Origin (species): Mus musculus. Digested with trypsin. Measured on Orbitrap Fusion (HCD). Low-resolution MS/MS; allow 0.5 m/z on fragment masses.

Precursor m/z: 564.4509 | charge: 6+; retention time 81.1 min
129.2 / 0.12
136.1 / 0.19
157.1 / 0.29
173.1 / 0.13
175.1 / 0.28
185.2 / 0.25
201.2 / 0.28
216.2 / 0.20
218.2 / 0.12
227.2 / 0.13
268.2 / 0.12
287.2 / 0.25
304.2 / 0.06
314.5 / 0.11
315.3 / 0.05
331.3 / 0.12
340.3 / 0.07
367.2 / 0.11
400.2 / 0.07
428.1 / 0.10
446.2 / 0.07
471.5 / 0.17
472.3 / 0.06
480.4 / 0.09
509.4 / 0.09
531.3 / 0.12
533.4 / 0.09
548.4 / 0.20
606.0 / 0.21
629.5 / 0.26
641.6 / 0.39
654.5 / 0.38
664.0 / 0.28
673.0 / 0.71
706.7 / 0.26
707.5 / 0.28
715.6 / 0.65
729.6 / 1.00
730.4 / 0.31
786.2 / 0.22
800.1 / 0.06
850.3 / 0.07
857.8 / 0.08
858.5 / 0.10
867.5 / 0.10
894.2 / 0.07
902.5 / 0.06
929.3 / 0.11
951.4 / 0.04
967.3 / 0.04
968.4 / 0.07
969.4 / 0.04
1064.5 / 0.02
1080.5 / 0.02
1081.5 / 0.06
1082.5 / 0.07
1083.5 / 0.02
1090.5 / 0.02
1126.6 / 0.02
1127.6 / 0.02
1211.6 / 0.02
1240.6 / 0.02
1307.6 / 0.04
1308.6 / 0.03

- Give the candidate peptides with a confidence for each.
  FRPSLEERLESIISGAALMADSSCTRDDRR (near certain, 99%)

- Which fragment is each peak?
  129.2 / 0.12 ?
136.1 / 0.19 ?
157.1 / 0.29 y1-H2O
173.1 / 0.13 ?
175.1 / 0.28 y1
185.2 / 0.25 ?
201.2 / 0.28 b3++
216.2 / 0.20 ?
218.2 / 0.12 ?
227.2 / 0.13 ?
268.2 / 0.12 ?
287.2 / 0.25 b2-NH3
304.2 / 0.06 b2
314.5 / 0.11 ?
315.3 / 0.05 ?
331.3 / 0.12 y2
340.3 / 0.07 ?
367.2 / 0.11 ?
400.2 / 0.07 ?
428.1 / 0.10 ?
446.2 / 0.07 y3
471.5 / 0.17 ?
472.3 / 0.06 ?
480.4 / 0.09 ?
509.4 / 0.09 ?
531.3 / 0.12 ?
533.4 / 0.09 ?
548.4 / 0.20 y9++
606.0 / 0.21 y10++
629.5 / 0.26 b10++
641.6 / 0.39 y11++
654.5 / 0.38 ?
664.0 / 0.28 ?
673.0 / 0.71 b11++
706.7 / 0.26 y12++
707.5 / 0.28 ?
715.6 / 0.65 ?
729.6 / 1.00 b12++
730.4 / 0.31 ?
786.2 / 0.22 b13++
800.1 / 0.06 ?
850.3 / 0.07 ?
857.8 / 0.08 ?
858.5 / 0.10 ?
867.5 / 0.10 ?
894.2 / 0.07 ?
902.5 / 0.06 ?
929.3 / 0.11 b17++
951.4 / 0.04 ?
967.3 / 0.04 ?
968.4 / 0.07 ?
969.4 / 0.04 ?
1064.5 / 0.02 ?
1080.5 / 0.02 ?
1081.5 / 0.06 ?
1082.5 / 0.07 ?
1083.5 / 0.02 ?
1090.5 / 0.02 ?
1126.6 / 0.02 ?
1127.6 / 0.02 ?
1211.6 / 0.02 ?
1240.6 / 0.02 ?
1307.6 / 0.04 ?
1308.6 / 0.03 ?